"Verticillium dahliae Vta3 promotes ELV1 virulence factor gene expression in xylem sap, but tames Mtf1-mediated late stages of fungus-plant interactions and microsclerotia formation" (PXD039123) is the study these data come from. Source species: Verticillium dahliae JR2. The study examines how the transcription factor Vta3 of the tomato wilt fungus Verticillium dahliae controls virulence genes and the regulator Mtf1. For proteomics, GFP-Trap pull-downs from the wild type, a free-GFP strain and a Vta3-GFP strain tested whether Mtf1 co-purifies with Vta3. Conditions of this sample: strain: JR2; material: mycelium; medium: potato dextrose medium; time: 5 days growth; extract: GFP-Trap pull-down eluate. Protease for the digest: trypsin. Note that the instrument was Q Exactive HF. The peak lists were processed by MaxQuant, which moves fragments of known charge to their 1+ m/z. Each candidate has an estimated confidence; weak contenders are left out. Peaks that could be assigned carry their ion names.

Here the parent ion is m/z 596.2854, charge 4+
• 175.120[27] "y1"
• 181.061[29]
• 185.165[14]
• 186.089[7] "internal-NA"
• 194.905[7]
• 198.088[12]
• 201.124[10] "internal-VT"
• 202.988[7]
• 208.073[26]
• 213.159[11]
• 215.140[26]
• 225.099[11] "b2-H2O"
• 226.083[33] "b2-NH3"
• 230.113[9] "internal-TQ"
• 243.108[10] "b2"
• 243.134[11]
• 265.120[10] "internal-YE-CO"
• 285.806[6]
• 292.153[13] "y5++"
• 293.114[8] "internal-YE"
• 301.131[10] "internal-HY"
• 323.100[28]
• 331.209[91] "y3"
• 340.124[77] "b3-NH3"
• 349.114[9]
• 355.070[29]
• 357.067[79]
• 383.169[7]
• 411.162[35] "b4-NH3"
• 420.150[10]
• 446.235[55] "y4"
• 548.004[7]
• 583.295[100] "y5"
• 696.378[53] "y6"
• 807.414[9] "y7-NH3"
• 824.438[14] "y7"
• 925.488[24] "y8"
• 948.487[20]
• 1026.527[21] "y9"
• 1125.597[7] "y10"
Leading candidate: QNNAASNQHYEVTTQLHDGVR (very high, 99%)
Calculated mass: 2381.1108 Da
Precursor error: +0.7 ppm
Share of listed intensity explained: 65%
Cleavages seen: 10 of 20
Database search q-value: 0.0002
Protein match: Uncharacterized protein (BJF96_g7223, A0A2J8DZ79)
Position in protein: 157-177
Neutral mass: 2381.112 Da